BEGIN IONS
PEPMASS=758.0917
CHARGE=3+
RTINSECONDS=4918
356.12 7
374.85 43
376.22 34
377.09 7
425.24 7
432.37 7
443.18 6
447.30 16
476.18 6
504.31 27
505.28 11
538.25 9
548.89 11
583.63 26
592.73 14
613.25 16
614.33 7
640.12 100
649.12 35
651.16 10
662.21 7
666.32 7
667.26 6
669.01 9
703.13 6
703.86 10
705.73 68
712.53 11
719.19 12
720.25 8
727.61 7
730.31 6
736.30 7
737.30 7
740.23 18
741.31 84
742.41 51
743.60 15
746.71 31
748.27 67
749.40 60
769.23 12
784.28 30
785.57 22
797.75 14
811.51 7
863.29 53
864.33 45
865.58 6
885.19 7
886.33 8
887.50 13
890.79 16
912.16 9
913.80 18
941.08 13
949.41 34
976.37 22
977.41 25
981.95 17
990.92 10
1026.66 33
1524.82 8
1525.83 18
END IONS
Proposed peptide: [TMT6plex]-GNVLQPEESLLDPFGAK[TMT6plex]
Reliability: very high, 99%
Cleavages seen: 11 of 16 | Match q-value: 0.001 | Source protein: BMP-2-inducible protein kinase (BMP2K, Q9NSY1) | Residues: 1056-1072 | Order taken from the database: G1-L4, P6-E8
Peak assignments: 374.85 = y5(2+), 376.22 = y1, 377.09 = y1 M+1, 432.37 = y6(2+), 447.30 = y2, 504.31 = y3, 505.28 = y3 M+1, 548.89 = b8(2+), 592.73 = b9(2+), 613.25 = b4, 614.33 = b4 M+1, 649.12 = b10(2+), 651.16 = y4, 705.73 = b11(2+), 730.31 = y5-18, 741.31 = b5, 742.41 = b5 M+1, 748.27 = y5, 811.51 = b13(2+), 863.29 = y6, 885.19 = b14(2+), 913.80 = b15(2+), 949.41 = b16(2+) or b7-18, 976.37 = y7, 1524.82 = b12

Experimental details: Species: Homo sapiens. Cleaved with trypsin. Which fragmentation method? CID. MS2 resolution: low (0.5 m/z tolerance).